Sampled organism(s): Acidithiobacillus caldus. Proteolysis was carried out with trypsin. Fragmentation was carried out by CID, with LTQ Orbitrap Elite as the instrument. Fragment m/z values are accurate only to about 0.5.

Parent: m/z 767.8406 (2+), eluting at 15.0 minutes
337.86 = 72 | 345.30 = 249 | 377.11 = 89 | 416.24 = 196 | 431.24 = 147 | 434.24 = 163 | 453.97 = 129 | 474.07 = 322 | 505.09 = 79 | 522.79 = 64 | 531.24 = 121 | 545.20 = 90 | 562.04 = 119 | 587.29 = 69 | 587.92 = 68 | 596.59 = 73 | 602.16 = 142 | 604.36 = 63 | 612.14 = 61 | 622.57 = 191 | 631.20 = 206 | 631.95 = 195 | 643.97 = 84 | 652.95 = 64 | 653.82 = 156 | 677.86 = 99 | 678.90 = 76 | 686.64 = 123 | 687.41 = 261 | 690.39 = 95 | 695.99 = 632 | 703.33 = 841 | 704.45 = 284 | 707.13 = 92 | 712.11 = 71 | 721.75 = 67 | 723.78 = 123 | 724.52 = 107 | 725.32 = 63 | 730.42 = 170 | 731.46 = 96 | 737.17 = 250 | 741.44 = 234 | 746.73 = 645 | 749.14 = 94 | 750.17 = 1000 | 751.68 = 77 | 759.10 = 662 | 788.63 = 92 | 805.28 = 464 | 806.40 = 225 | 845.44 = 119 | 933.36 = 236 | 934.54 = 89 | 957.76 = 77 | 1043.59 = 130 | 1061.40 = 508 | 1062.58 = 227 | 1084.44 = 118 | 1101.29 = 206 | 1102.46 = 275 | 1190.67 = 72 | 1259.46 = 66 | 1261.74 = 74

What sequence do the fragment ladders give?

The precursor ion (m/z 767.8406, charge 2+) has a neutral mass of 1533.667 Da.

For the y series, read from the C-terminus and start from water plus a proton (19.018):
y(n) 377.11: +358.09 = an unread stretch
y(n) 434.24: +57.13 = G
y(n) 562.04: +127.80 = K/Q
y(n) 690.39: +128.35 = K/Q
y(n) 805.28: +114.89 = D
y(n) 933.36: +128.08 = K/Q
y(n) 1061.40: +128.04 = K/Q
y(n) 1190.67: +129.27 = E
y(n) 1261.74: +71.07 = A
Subtracting the last y ion from MH+: 272.93 = tentatively S + W, order unknown

We read the b series from the N-terminus, starting from a proton (1.007):
b(n) 474.07: +473.06 = an unread stretch
b(n) 602.16: +128.09 = K/Q
b(n) 730.42: +128.26 = K/Q
b(n) 845.44: +115.02 = D
b(n) 1101.29: +255.85 = maybe K/Q + K/Q
b(n) 1259.46: +158.17 = tentatively A + S, or G + T, order unknown
From the last b ion to the whole peptide (MH+ - H2O): 257.20 = tentatively A + W, or E + K/Q, or R + T, order unknown

Between the cleavages of b 1259.46 and y 377.11, by the precursor mass: 100.89 = T

These steps get as far as [gap 272.93]AE(K/Q)(K/Q)D(K/Q)(K/Q)GT[gap 257.20], leaving the gaps open.

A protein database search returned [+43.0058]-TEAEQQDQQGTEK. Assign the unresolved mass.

[+43.0058]-TE weighs 273.096, for the gap of 272.93.
EK weighs 257.138, for the gap of 257.20.
Total: 1533.654 Da calculated, 1533.667 Da from the precursor.

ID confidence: very likely, 90%
Assignments:
- 759.10: parent-H2O²⁺
- 695.99: y12²⁺
- 1061.40: y9
- 805.28: y7
- 474.07: b4
- 933.36: y8
- 1062.58: y9 M+1
- 806.40: y7 M+1
- 1101.29: b9
- 631.20: y11²⁺
- 416.24: y4-H2O
- 730.42: b6
- 434.24: y4
- 602.16: b5
- 531.24: y9²⁺
- 845.44: b7
- 562.04: y5
- 1084.44: b9-NH3
- 731.46: b6 M+1
- 690.39: y6
- 545.20: y5-NH3
- 377.11: y3
- 934.54: y8 M+1
- 1261.74: y11
- 1190.67: y10
- 712.11: b6-H2O
- 1259.46: b11